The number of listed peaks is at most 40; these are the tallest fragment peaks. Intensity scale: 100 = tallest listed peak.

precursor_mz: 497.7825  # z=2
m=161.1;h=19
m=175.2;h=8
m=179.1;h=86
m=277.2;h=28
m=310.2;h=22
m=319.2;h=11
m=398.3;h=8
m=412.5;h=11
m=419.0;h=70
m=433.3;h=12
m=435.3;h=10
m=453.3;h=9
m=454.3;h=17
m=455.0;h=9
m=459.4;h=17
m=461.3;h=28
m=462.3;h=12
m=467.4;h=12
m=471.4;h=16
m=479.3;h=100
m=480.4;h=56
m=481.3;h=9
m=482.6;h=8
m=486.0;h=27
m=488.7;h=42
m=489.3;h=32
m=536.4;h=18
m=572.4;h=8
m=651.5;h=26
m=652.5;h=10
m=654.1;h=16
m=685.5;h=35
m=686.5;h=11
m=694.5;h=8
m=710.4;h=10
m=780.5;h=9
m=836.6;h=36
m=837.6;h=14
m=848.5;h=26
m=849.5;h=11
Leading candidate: SAGKDIIYK - 99%
Molecular formula: C45H75N11O14 | Mass error: +1.0 ppm | Share of listed intensity explained: 39% | Bond coverage: 7 of 8 | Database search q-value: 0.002 | Species: Clostridioides difficile | Neutral mass: 993.550 Da
Annotated peaks:
m=161.1;h=19 = ?
m=175.2;h=8 = ?
m=179.1;h=86 = ?
m=277.2;h=28 = ?
m=310.2;h=22 = y2
m=319.2;h=11 = ?
m=398.3;h=8 = ?
m=412.5;h=11 = ?
m=419.0;h=70 = y7^2
m=433.3;h=12 = ?
m=435.3;h=10 = ?
m=453.3;h=9 = ?
m=454.3;h=17 = y8^2
m=455.0;h=9 = ?
m=459.4;h=17 = b5
m=461.3;h=28 = ?
m=462.3;h=12 = ?
m=467.4;h=12 = ?
m=471.4;h=16 = ?
m=479.3;h=100 = ?
m=480.4;h=56 = ?
m=481.3;h=9 = ?
m=482.6;h=8 = ?
m=486.0;h=27 = ?
m=488.7;h=42 = precursor-H2O^2
m=489.3;h=32 = ?
m=536.4;h=18 = y4
m=572.4;h=8 = b6
m=651.5;h=26 = y5
m=652.5;h=10 = y5 iso1
m=654.1;h=16 = ?
m=685.5;h=35 = b7
m=686.5;h=11 = b7 iso1
m=694.5;h=8 = ?
m=710.4;h=10 = ?
m=780.5;h=9 = ?
m=836.6;h=36 = y7
m=837.6;h=14 = y7 iso1
m=848.5;h=26 = b8
m=849.5;h=11 = b8 iso1

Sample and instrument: The sample was prepared from Clostridioides difficile 630. Experimental condition: strain: 630Δerm; material: cells; extract: cytosolic protein fraction; medium: brain heart infusion (BHI) complex medium; time: late exponential phase; internal standard: 15N-labelled cells grown on 15N-CDCM. Proteins were cut into peptides with trypsin. Setup: LTQ Orbitrap Velos, CID. Fragments were measured at unit resolution, so match them within 0.5 m/z.